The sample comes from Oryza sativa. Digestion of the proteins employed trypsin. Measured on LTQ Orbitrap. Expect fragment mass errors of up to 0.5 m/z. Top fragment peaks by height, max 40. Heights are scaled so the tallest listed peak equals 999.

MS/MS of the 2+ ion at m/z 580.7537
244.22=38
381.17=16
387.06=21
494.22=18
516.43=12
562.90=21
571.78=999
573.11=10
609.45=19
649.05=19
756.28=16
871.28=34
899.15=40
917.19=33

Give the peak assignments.
* 244.22 = y_2
* 381.17 = y_3
* 387.06 = b_3-H2O
* 571.78 = parent-H2O++
* 871.28 = y_7
* 899.15 = b_7-H2O
* 917.19 = b_7

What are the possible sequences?
#1 EC(cam)DFDLHPK (99%)

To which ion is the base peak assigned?
The m/z 571.78 peak is parent-H2O++, meaning the whole peptide after loss of water.

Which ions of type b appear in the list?
b7.